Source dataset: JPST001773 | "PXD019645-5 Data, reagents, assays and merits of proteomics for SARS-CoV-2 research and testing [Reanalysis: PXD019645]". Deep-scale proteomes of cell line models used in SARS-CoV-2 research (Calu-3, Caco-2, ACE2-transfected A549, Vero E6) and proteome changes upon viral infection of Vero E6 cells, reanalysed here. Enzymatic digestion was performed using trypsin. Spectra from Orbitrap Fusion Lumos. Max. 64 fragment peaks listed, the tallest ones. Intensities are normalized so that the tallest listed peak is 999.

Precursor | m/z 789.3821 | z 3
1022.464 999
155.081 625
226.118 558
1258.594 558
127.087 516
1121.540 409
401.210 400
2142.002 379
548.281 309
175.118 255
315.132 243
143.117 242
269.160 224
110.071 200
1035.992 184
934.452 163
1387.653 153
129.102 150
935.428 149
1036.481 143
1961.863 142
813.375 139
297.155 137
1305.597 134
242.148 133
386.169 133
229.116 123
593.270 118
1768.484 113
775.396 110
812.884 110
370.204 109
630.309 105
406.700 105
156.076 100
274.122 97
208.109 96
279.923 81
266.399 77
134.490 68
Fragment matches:
175.12 y1 +R
401.21 y3 +PE
548.28 y4 +F
775.40 y6 +QV
935.43 y7 +C(cam)
1022.46 y8 +S
1121.54 y9 +V
1258.59 y10 +H
155.08 b2 +GP
226.12 b3 +A
297.16 b4 +A
812.88 y13-H2O(2+)
813.38 y13-NH3(2+)
208.11 b3-H2O
593.27 b7-H2O
127.09 a2
269.16 a4
242.15 int. QL
315.13 int. GEQ
386.17 int. AGEQ
110.07 imm. H
ID: GPAAGEQLQQQHVSC(cam)QVFPER (firm)
Modifications: carbamidomethylation on C15 | Theoretical neutral mass: 2365.1233 Da | Cleavages seen: 11 of 20 | Precursor neutral mass: 2365.124 Da | Residues whose order the peaks leave open: G1-P2, G5-Q11, Q16-V17, P19-E20